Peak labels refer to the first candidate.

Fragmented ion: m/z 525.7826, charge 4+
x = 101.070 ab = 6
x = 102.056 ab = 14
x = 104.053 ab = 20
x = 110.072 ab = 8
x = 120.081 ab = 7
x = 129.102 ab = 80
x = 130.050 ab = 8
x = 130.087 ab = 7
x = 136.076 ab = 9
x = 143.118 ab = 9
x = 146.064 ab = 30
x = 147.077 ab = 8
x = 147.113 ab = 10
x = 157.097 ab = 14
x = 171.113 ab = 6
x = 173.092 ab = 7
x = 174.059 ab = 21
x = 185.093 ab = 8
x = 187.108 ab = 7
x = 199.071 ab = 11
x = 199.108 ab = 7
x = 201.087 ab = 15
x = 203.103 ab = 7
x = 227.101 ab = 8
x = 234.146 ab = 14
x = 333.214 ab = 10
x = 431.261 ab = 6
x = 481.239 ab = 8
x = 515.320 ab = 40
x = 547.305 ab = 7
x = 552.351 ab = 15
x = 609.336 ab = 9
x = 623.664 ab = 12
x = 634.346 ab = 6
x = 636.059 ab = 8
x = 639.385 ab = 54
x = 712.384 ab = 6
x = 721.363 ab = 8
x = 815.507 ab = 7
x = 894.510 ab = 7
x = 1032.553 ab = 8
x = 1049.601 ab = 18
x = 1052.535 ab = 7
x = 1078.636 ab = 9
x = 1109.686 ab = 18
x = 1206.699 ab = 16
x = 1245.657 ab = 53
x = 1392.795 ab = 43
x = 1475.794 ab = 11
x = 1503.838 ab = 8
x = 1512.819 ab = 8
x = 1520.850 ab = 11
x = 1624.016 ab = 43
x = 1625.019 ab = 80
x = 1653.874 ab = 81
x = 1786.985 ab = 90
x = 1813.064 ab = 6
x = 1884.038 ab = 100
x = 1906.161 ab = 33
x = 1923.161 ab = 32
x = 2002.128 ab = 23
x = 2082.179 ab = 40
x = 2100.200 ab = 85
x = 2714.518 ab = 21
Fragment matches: a1 (102.06); H immonium (110.07); b1 (130.05); y2 (147.08); b2-H2O (199.07); y7 (639.39); y13-NH3 (1245.66); y18 (1786.99); y19 (1884.04)
Putative IDs: {"[Acetyl]-SSPPEGKLETKAGHPPAVKAG": "probable"}
Modified residues: acetylation on the N-terminus; Molecular formula: C92H150N26O30; Bond coverage: 5 of 20; Protein match: Death-associated protein 1 (Dap, Q91XC8); Measured neutral mass: 2099.101 Da; Residues the ladder does not order: P4-H14, P15-K19, A20-G21

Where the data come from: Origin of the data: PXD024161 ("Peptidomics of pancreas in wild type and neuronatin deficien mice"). Species: Mus musculus. Recorded for this sample: material: pancreas; extract: peptides, guanidine HCl extraction and solid phase extraction, reduced and alkylated. These peptides were analyzed without prior protease digestion. Instrument: Q Exactive.